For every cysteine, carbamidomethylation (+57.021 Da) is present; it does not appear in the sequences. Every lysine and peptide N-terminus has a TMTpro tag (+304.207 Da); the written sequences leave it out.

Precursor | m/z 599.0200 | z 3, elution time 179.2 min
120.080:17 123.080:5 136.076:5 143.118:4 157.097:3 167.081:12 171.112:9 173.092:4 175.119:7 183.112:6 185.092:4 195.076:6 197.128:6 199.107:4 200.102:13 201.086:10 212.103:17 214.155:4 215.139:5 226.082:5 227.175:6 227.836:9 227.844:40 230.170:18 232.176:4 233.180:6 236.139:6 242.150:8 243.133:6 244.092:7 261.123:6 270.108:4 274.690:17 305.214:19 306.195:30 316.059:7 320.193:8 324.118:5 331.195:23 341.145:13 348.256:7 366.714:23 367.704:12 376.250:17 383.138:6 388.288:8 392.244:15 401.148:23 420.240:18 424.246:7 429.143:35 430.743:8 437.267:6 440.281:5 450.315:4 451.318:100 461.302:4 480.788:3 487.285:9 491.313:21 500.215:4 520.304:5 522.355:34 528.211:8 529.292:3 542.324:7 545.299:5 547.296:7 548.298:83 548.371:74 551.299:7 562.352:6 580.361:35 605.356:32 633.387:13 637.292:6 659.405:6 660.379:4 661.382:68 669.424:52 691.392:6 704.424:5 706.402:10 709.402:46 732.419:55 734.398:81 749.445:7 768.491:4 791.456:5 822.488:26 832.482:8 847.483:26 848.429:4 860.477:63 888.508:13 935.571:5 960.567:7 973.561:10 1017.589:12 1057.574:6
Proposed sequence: DQLAQLLEEK (prob. 0.99)
Modified residues: only the fixed ones
Elemental formula: C67[13C]14H137N15[15N]4O25
Calculated monoisotopic mass: 1794.0384 Da
Mass error: -0.1 ppm
Explained intensity: 37%
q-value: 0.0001
Protein match: Centromere-associated protein E (CENPE, Q02224)
Protein's organism: Homo sapiens
Neutral mass: 1794.038 Da
Explained peaks: cleaved tag at 305.214, a1 at 392.244, b1 at 420.240, y1 at 451.318, a2 at 520.304, b2 at 548.298, y2-H2O at 562.352, y2 at 580.361, a3 at 633.387, b3 at 661.382, y3-H2O at 691.392, a4 at 704.424, y3 at 709.402, b4 at 732.419, y4 at 822.488, a5 at 832.482, b5 at 860.477, y5 at 935.571, b6 at 973.561

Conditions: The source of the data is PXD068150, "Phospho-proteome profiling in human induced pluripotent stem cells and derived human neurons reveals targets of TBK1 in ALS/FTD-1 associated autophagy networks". The analysed material came from Homo sapiens. Sample details: method: TMTpro 18-plex, Orbitrap HCD MS2. The sample was digested using trypsin. Fragmentation was done with HCD.